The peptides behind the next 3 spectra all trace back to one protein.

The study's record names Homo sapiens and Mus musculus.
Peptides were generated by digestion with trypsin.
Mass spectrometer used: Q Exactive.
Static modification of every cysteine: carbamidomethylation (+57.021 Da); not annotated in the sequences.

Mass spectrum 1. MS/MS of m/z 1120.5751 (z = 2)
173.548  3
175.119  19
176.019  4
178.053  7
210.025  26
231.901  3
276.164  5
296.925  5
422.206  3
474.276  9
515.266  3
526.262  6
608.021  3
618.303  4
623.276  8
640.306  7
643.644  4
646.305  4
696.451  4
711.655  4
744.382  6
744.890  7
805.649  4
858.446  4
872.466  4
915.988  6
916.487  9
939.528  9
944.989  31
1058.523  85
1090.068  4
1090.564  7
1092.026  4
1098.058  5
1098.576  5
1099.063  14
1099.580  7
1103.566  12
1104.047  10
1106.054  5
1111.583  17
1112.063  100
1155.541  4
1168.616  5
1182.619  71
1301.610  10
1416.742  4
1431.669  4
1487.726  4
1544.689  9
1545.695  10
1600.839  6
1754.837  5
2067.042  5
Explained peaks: 175.119: y1, 276.164: y2, 526.262: y4, 640.306: y5, 1058.523: y9, 1301.610: y11, 1544.689: y13, 696.451: b6, 939.528: b8, 1182.619: b10, 744.382: b13²⁺, 1600.839: b14, 422.206: y3-NH3, 623.276: y5-NH3, 1155.541: y10-H2O, 1112.063: p-NH3²⁺, 744.890: b13²⁺ iso1, 1545.695: y13 iso1
ID: KLNIARNEQDAYAINSYTR - near certain

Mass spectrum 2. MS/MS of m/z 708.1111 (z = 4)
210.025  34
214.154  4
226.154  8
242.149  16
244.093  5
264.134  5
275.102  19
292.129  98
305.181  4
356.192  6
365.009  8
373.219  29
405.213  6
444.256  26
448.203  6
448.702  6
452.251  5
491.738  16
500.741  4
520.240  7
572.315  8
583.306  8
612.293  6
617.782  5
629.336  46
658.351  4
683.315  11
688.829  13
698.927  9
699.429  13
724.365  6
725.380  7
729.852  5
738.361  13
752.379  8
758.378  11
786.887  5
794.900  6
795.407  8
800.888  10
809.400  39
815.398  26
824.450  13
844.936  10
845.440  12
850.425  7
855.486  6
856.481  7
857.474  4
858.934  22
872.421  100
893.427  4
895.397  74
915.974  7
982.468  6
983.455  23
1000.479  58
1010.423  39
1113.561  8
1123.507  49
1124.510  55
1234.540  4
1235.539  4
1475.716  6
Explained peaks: 373.219: y3, 444.256: y4, 572.315: y5, 629.336: y6, 758.378: y7, 815.398: y8, 872.421: y9, 1000.479: y10, 500.741: y10²⁺, 1113.561: y11, 242.149: b3, 725.380: b7, 824.450: b8, 658.351: b12²⁺, 752.379: b14²⁺, 809.400: b15²⁺, 858.934: b16²⁺, 356.192: y3-NH3, 982.468: y10-H2O, 983.455: y10-NH3, 491.738: y10-H2O²⁺, 800.888: b15-NH3²⁺, 850.425: b16-NH3²⁺, 214.154: a3, 226.154: int. PK, 244.093: int. GGE, 583.306: int. PKEEV
ID: AGIPKEEVKEAYMGNVLQGGEGQAPTR - near certain
Likely co-fragmented peptide: YQIDPDACFSAK, charge 2, m/z 707.82; its peaks: 292.129: b2, 305.181: y3, 405.213: b3, 452.251: y4, 520.240: b4, 683.315: y6, 895.397: y8, 1010.423: y9, 1123.507: y10

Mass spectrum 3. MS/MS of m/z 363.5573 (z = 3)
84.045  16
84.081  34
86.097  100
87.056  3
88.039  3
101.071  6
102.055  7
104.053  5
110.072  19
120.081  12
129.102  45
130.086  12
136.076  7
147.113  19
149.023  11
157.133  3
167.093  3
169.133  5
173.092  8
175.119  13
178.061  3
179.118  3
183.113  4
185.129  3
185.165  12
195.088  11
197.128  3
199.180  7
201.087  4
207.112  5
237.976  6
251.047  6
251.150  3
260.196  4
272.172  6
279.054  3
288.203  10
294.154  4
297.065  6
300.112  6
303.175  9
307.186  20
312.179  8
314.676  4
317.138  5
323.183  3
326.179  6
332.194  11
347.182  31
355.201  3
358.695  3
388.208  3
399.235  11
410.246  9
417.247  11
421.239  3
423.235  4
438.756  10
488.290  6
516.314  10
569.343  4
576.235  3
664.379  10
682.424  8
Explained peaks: 147.113: y1, 260.196: y2, 569.343: y5, 682.424: y6, 410.246: y7²⁺, 438.756: y8²⁺, 488.290: y9²⁺, 129.102: y1-H2O, 130.086: y1-NH3, 185.165: a2, 294.154: int. VGH, 423.235: int. LTHA, 84.081: Imm-K-NH3, 86.097: Imm-L/I, 110.072: Imm-H
ID: IVGHLTHALK - near certain

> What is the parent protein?
Acetyl-CoA acetyltransferase, mitochondrial (ACAT1, P24752, Homo sapiens).

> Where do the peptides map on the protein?
AGIPKEEVKEAYMGNVLQGGEGQAPTR (79-105), KLNIARNEQDAYAINSYTR (203-221), IVGHLTHALK (394-403).

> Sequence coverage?
Of the 427 residues in the protein, the peptides cover 56, or 13%.